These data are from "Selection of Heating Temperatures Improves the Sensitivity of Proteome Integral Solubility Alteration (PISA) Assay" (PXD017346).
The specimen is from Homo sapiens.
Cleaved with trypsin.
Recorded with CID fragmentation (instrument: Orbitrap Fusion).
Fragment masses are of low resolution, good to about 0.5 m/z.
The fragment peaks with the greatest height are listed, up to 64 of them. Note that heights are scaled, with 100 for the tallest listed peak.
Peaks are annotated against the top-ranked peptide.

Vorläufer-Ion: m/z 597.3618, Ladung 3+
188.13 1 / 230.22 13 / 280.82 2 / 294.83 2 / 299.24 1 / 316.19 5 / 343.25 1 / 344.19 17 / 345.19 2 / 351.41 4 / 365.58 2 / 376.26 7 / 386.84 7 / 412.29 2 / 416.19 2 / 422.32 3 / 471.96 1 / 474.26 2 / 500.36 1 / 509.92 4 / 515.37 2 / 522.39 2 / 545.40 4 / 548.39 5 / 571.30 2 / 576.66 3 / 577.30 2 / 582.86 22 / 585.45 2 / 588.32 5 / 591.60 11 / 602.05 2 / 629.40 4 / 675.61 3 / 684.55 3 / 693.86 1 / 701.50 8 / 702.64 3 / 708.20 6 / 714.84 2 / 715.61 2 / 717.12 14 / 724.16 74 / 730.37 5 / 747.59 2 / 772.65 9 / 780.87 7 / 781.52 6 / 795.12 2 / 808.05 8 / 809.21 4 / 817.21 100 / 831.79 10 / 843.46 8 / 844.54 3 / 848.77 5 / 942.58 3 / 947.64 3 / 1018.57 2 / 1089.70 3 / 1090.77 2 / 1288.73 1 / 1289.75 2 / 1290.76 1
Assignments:
316.19	a1
344.19	b1
376.26	y1
422.32	b6 2+
509.92	y7 2+
515.37	y2-NH3
545.40	y8 2+
588.32	b3
591.60	precursor-H2O 3+
629.40	y3-NH3
675.61	y10 2+
701.50	b4
702.64	b4 isotope
724.16	y11 2+
730.37	y4-NH3
747.59	y4
843.46	b6
844.54	b6 isotope
942.58	b7
947.64	y6
1018.57	y7
1089.70	y8
1090.77	y8 isotope
Peptide matches:
#1 (tmt)-NPFLAAVTTNRK(tmt) - secure
Calculated monoisotopic mass: 1789.0616 Da
Matched intensity: 41%
Protein: NADPH--cytochrome P450 reductase (POR, P16435)
Residues: 280-291
Protein's organism: Homo sapiens